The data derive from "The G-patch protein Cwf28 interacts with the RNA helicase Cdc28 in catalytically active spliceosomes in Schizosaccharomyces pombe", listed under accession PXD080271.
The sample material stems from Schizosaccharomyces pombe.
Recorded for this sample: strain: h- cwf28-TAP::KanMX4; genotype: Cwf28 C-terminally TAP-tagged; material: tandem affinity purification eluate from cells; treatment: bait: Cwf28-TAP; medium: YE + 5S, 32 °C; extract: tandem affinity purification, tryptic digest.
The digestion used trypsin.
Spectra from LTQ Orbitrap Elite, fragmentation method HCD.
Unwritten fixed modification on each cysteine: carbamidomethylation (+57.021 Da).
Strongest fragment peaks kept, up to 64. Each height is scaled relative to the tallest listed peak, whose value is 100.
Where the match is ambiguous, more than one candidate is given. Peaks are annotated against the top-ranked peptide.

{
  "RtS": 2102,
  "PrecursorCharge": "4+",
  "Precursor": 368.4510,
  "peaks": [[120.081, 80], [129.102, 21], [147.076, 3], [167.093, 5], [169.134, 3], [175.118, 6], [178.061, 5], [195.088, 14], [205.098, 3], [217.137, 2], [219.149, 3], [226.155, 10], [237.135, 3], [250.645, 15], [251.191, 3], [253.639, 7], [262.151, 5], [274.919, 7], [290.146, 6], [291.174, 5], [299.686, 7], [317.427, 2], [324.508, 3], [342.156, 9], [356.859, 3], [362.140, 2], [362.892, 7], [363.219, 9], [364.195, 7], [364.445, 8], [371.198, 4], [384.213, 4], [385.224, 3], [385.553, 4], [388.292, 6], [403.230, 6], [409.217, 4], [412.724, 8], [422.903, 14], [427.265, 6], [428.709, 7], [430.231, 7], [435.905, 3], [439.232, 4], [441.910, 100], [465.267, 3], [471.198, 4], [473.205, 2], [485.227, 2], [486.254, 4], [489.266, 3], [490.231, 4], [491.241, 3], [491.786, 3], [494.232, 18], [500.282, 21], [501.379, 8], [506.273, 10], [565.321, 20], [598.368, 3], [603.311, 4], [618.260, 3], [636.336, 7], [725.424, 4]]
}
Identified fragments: 175.118 y1 | 290.146 y2 | 403.230 y3 | 500.282 y4 | 250.645 y4(2+) | 725.424 y6 | 363.219 y6(2+) | 427.265 y7(2+) | 491.786 y8(2+) | 565.321 y9(2+) | 422.903 y10(3+) | 317.427 y10(4+) | 441.910 y11(3+) | 205.098 b2 | 342.156 b3 | 618.260 b5 | 486.254 b8(2+) | 324.508 b8(3+) | 356.859 b9(3+) | 385.224 y3-H2O | 364.195 parent-NH3(4+) | 167.093 GH-CO internal | 195.088 GH internal | 226.155 KP internal | 471.198 GHFE internal | 120.081 imm. F | 364.445 parent-NH3(4+) iso1
Peptide call: FGHFEKPKPIDR
Confidence in the match: 99%
Other candidates: -
Modified residues: none; Chemical formula: C69H103N19O17; Matched intensity: 65%; Bond coverage: 10 of 11; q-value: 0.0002; Species: Schizosaccharomyces pombe; Observed mass: 1469.775 Da